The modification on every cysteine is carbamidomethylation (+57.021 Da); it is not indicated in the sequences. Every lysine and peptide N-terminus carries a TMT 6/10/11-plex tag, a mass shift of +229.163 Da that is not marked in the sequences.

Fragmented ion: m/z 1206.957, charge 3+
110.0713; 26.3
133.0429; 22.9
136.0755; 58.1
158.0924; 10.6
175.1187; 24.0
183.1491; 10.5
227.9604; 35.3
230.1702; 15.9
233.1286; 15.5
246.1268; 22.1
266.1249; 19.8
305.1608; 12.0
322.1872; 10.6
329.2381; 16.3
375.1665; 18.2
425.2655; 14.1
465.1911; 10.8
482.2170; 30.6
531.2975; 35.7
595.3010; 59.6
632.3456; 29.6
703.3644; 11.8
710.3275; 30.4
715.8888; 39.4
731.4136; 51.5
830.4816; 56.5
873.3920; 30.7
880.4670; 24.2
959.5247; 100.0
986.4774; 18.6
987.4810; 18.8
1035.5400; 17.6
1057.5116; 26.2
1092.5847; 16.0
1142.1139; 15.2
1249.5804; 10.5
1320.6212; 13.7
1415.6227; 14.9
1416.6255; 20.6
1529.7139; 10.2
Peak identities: y1 (175.1187), y10 (1249.5804), y11 (1320.6212), b3^2 (425.2655), b8^2 (715.8888), b11^2 (880.4670), y1-NH3 (158.0924), Imm-Y (136.0755), whole tag (230.1702)
Call: KFDYVFGDLTDIPITDAPEGETWDFIR (0.90)
Mods: only the fixed ones
Calculated monoisotopic mass: 3617.8336 Da
Explained intensity: 21%
Measured neutral mass: 3617.849 Da

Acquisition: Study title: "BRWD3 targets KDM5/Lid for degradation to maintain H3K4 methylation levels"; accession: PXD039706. The sample was sourced from Drosophila melanogaster. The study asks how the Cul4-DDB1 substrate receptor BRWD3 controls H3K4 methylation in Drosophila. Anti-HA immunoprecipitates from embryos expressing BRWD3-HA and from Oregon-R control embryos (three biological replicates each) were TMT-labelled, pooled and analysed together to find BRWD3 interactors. Experimental condition: material: embryos; time: 18-24 h after egg laying; extract: anti-HA immunoprecipitation; mixed conditions: BRWD3-HA IP and Oregon-R control IP, 3 replicates each. For digestion, trypsin was used. Spectra were acquired by HCD fragmentation; the instrument was Orbitrap Fusion.